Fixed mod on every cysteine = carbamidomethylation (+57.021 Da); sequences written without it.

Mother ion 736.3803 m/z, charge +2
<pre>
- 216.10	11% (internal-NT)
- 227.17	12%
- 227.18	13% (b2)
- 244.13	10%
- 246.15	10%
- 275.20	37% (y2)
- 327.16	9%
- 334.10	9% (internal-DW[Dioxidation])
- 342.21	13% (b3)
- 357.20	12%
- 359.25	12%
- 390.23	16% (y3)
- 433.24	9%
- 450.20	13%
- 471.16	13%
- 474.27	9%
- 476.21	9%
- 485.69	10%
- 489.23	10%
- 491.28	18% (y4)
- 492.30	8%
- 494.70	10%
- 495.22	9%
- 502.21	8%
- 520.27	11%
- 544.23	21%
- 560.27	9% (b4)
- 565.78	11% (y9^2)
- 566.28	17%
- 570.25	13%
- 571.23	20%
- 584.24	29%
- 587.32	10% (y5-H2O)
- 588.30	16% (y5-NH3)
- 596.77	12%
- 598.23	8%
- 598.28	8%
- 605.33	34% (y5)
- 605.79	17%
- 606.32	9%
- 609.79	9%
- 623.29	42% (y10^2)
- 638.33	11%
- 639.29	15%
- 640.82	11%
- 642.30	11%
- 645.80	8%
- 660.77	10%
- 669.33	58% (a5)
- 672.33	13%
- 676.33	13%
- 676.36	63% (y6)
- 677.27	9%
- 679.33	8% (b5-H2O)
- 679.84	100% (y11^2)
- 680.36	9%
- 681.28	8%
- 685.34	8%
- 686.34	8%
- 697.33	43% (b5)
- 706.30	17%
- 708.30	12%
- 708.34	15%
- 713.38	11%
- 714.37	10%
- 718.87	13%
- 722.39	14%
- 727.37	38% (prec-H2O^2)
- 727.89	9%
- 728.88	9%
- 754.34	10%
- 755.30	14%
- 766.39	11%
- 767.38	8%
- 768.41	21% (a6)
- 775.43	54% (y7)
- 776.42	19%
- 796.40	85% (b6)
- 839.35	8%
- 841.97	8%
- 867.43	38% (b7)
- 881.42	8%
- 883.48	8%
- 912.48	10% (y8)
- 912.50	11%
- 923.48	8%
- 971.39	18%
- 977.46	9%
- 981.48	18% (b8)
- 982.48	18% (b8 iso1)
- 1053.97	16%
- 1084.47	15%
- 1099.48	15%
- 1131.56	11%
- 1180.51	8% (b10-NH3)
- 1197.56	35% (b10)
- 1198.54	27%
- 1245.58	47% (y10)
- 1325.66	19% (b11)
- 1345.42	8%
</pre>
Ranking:
#1 ILDW[Dioxidation]HVANTDKK - 0.90
PTMs: dioxidation on W4
Theoretical neutral mass: 1470.7467 Da
Intensity explained: 52%
From protein: Transaldolase (Taldo1, Q93092)
Residues: 193-204
Precursor neutral mass: 1470.746 Da
Order taken from the database: none

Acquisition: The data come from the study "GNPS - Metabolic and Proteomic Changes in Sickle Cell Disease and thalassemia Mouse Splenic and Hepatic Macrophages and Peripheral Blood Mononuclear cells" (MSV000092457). The sample under study is from Mus musculus. Recorded for this sample: material: spleen macrophages; health: beta-thalassemia; genotype: Hbbth3/+ (heterozygous beta1/beta2 globin deletion). Protease used: trypsin. What were the spectra measured on? timsTOF Pro 2.